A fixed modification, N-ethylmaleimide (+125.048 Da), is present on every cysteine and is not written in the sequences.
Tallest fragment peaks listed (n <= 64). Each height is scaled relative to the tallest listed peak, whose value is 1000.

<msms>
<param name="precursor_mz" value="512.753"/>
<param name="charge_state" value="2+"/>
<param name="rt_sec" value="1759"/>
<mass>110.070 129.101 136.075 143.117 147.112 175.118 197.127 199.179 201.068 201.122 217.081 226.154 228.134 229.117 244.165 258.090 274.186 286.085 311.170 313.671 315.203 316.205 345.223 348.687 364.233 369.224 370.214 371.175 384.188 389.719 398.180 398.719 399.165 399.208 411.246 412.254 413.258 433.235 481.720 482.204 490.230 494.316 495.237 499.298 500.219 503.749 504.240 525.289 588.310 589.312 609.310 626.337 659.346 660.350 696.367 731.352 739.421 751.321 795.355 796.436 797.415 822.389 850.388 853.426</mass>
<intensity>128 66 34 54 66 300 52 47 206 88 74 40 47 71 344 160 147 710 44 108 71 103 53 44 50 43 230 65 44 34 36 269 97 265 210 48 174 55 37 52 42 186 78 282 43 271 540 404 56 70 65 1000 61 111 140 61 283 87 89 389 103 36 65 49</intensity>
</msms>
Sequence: CGLTNHVR
Estimated confidence: 99%
Formula: C42H69N15O13S
Monoisotopic mass: 1023.4920 Da
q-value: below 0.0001
Observed mass: 1023.491 Da
Residues the ladder does not order: none
Ion assignments:
175.12 → y(1)
274.19 → y(2)
411.25 → y(3)
525.29 → y(4)
626.34 → y(5)
313.67 → y(5) 2+
739.42 → y(6)
370.21 → y(6) 2+
796.44 → y(7)
398.72 → y(7) 2+
286.09 → b(2)
399.17 → b(3)
500.22 → b(4)
751.32 → b(6)
850.39 → b(7)
609.31 → y(5)-NH3
389.72 → y(7)-H2O 2+
482.20 → b(4)-H2O
201.07 → a(1)
258.09 → a(2)
371.18 → a(3)
822.39 → a(7)
503.75 → precursor-H2O 2+
504.24 → precursor-NH3 2+
110.07 → H immonium

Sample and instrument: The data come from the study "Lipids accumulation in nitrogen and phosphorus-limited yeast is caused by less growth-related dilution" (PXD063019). The study covers Yarrowia lipolytica and Rhodotorula toruloides. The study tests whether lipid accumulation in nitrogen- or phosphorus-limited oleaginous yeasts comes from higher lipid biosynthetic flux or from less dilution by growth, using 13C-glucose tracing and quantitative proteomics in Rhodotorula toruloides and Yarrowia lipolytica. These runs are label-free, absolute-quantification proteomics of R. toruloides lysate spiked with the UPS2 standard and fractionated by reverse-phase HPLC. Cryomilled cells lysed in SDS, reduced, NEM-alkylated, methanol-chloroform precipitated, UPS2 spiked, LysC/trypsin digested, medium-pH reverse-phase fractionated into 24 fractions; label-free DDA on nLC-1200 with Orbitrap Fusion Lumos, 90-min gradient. The protease used was trypsin. The peptide ions were fragmented by HCD.